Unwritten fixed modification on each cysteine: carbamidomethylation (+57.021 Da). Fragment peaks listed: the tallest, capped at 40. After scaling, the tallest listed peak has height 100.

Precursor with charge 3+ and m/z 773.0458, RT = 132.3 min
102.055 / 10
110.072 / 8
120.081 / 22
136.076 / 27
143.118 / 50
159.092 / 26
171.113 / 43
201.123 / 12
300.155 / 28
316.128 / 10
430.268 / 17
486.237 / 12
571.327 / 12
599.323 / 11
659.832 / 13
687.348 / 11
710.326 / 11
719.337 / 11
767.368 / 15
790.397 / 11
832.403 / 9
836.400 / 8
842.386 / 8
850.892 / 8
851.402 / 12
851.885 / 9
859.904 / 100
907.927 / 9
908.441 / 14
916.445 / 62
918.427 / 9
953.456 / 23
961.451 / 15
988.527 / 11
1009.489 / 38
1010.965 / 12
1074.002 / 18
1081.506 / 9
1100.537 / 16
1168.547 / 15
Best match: GLEWIGEINHSGSTN(+0.98)YNPSLK
How sure: 0.55
Competing matches: GLEWIGEINHSGSTNYN(+0.98)PSLK (prob. 0.35)
Positional isomers that this scan does not fully resolve.
Fragment ions for the first candidate:
102.055 / 10 = E immonium
110.072 / 8 = H immonium
120.081 / 22 = ?
136.076 / 27 = Y immonium
143.118 / 50 = a2
159.092 / 26 = W immonium
171.113 / 43 = b2
201.123 / 12 = SL internal
300.155 / 28 = b3
316.128 / 10 = EW internal
430.268 / 17 = ?
486.237 / 12 = b4
571.327 / 12 = a5
599.323 / 11 = b5
659.832 / 13 = ?
687.348 / 11 = ?
710.326 / 11 = y13++
719.337 / 11 = ?
767.368 / 15 = p-NH3+++
790.397 / 11 = ?
832.403 / 9 = ?
836.400 / 8 = y7
842.386 / 8 = ?
850.892 / 8 = y16-H2O++
851.402 / 12 = y16-NH3++
851.885 / 9 = ?
859.904 / 100 = y16++
907.927 / 9 = y17-NH3++
908.441 / 14 = ?
916.445 / 62 = y17++
918.427 / 9 = ?
953.456 / 23 = ?
961.451 / 15 = ?
988.527 / 11 = ?
1009.489 / 38 = y18++
1010.965 / 12 = ?
1074.002 / 18 = y19++
1081.506 / 9 = y10
1100.537 / 16 = ?
1168.547 / 15 = y11

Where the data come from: Sample species: Homo sapiens. Experimental condition: material: FFPE prostate tissue; extract: whole cell protein extract; method: super-SILAC spike-in, SAX fractionation, Q Exactive. The proteins were cleaved with trypsin. Dissociation method: HCD.